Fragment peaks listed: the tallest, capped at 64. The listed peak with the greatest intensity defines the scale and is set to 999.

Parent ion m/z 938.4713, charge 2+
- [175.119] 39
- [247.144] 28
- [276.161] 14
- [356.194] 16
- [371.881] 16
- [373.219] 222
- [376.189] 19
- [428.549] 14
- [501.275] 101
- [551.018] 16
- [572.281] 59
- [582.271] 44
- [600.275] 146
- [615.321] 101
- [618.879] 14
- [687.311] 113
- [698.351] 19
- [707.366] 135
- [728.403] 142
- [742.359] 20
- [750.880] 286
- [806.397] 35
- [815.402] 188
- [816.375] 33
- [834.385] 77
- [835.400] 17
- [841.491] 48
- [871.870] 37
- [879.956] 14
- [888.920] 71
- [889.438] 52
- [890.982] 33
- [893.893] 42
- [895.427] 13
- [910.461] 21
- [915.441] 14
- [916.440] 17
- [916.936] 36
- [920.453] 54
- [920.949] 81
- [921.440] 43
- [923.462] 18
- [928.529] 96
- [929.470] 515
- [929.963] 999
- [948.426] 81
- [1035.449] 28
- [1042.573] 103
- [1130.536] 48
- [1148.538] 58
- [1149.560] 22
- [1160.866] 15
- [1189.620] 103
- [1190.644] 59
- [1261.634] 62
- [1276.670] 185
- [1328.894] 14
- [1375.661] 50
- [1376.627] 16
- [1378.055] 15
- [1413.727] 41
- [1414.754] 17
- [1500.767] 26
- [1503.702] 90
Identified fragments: 175.119 y1 +R | 373.219 y3 +PT | 501.275 y4 +Q | 615.321 y5 +N | 728.403 y6 +L | 841.491 y7 +I | 928.529 y8 +S | 1042.573 y9 +N | 1189.620 y10 +F | 1276.670 y11 +S | 1413.727 y12 +H | 707.366 y12++ | 1500.767 y13 +S | 750.880 y13++ | 815.402 y14++ +E | 888.920 y15++ +F | 247.144 b2 +VF | 376.189 b3 +E | 600.275 b5 +SH | 687.311 b6 +S | 834.385 b7 +F | 948.426 b8 +N | 1035.449 b9 +S | 1148.538 b10 +I | 1261.634 b11 +L | 1375.661 b12 +N | 1503.702 b13 +Q | 356.194 y3-NH3 | 698.351 y12-H2O++ | 742.359 y13-NH3++ | 806.397 y14-H2O++ | 582.271 b5-H2O | 816.375 b7-H2O | 1130.536 b10-H2O | 572.281 a5 | 929.470 prec-H2O++ | 929.963 prec-NH3++
Peptide: VFESHSFNSILNQPTR 99%
Monoisotopic mass: 1874.9275 Da
Mass error: +0.3 ppm
Intensity explained: 86%
Bonds covered: 14 of 15
Measured neutral mass: 1874.928 Da
Order taken from the database: P14-T15

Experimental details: Sample conditions: run type: standard. Note that fragmentation was by HCD. Source: synthetic peptides.